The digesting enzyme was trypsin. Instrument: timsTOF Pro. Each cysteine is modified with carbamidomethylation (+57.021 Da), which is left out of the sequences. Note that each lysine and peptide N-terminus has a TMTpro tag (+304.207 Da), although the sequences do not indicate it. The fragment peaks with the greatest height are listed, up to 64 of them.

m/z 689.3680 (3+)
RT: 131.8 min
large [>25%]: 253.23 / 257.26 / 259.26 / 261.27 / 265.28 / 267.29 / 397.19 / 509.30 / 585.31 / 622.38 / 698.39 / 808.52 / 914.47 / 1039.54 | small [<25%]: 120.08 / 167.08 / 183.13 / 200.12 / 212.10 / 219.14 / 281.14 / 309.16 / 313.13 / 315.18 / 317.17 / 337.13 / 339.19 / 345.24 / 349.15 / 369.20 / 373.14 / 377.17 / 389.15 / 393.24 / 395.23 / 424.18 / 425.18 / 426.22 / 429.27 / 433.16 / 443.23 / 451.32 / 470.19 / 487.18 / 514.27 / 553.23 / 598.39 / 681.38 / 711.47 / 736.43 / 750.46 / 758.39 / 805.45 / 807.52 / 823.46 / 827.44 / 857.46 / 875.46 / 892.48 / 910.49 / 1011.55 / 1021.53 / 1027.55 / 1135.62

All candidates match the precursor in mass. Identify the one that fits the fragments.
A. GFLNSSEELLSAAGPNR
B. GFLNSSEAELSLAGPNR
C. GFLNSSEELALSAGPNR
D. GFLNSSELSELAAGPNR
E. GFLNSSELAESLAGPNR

Best fit: D
b and y ions that find a matching peak: 10 for A, 9 for B, 9 for C, 13 for D and 10 for E.

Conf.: almost certain, 99%
Annotation: Imm-F (120.08) | y4 (443.23) | b2 (509.30) | y5 (514.27) | y6 (585.31) | b3 (622.38) | y7 (698.39) | b4 (736.43) | b5-H2O (805.45) | b5 (823.46) | y8 (827.44) | b6-H2O (892.48) | b6 (910.49) | y9 (914.47) | a7 (1011.55) | b7-H2O (1021.53) | y10 (1027.55) | b7 (1039.54)